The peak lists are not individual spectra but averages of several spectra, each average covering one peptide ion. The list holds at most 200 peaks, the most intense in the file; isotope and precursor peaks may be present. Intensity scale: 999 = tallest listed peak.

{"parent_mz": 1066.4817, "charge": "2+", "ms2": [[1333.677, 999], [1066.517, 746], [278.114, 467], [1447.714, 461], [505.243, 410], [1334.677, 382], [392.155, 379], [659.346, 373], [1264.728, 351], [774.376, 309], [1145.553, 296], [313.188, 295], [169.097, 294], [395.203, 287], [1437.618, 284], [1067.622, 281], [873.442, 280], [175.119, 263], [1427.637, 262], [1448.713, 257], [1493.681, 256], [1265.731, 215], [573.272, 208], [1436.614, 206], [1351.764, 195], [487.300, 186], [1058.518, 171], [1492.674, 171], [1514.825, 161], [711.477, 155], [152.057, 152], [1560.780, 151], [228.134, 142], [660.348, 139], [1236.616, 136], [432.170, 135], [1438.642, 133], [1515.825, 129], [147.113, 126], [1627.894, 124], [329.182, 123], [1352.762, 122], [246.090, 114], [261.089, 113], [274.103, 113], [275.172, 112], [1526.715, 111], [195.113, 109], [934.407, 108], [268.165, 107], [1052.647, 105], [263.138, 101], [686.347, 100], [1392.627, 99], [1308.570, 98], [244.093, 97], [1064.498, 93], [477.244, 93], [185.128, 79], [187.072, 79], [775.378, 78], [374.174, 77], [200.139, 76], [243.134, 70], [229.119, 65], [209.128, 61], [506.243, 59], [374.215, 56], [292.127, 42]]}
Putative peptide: EDQPAVTDMSNAVDGDLQAR (90%)
Modifications: none; Calculated mass: 2130.9488 Da; Intensity explained: 22%; Bond coverage: 9 of 19; Taxon: Escherichia coli
Fragment ions:
m/z 175.12: y_1
m/z 268.17: int PAV
m/z 313.19: int LQA
m/z 374.22: y_3
m/z 487.30: y_4
m/z 659.35: y_6
m/z 660.35: y_6 iso1
m/z 774.38: y_7
m/z 775.38: y_7 iso1
m/z 873.44: y_8
m/z 1058.52: y_10
m/z 1145.55: y_11
m/z 1492.67: y_14
m/z 1493.68: y_14 iso1

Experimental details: Derived from Escherichia coli. Fragmented by HCD.